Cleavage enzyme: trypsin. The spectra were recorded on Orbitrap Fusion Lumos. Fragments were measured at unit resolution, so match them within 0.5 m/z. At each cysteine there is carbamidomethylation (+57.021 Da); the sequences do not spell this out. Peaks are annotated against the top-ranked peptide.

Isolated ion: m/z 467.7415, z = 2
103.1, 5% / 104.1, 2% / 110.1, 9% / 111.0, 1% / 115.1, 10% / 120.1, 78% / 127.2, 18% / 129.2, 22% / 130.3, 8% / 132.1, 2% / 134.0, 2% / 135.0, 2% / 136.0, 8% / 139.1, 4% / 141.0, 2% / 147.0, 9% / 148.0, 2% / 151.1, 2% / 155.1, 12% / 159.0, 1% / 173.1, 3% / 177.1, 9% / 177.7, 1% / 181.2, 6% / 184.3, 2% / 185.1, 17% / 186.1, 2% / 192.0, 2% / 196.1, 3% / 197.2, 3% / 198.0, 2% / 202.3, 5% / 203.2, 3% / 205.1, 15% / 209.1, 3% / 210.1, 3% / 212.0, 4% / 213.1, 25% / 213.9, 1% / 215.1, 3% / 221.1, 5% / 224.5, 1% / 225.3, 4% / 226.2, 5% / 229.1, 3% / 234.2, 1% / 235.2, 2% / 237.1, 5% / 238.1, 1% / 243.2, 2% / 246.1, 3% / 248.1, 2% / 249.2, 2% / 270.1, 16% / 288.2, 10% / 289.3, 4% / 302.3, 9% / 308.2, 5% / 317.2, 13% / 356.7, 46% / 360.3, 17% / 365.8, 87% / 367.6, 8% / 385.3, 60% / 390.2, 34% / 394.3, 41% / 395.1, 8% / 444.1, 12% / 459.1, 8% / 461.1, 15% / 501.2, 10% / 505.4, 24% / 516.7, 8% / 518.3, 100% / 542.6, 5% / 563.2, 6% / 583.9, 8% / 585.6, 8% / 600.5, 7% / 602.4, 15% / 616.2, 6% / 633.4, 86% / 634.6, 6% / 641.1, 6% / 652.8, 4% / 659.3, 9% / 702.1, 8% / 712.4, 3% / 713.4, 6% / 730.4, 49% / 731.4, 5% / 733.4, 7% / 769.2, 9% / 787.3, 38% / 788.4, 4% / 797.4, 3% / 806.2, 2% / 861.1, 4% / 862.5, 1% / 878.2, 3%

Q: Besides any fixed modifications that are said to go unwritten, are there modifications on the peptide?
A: No, none to report.

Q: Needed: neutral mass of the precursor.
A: 933.468 Da, obtained as 2 × (m/z − 1.00728).

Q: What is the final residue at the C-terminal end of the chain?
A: K, that is, lysine.

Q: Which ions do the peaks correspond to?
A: 147.0 [y1], 360.3 [y3], 518.3 [y5], 633.4 [y6], 317.2 [y6(2+)], 730.4 [y7], 365.8 [y7(2+)], 787.3 [y8], 394.3 [y8(2+)], 205.1 [b2], 788.4 [b8], 129.2 [y1-H2O], 501.2 [y5-NH3], 712.4 [y7-H2O], 713.4 [y7-NH3], 177.1 [a2], 731.4 [y7 M+1]

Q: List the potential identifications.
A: FGPDGTGRK (99%)

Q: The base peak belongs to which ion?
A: That peak, m/z 518.3, is y5: the last 5 residues (GTGRK), charge 1+.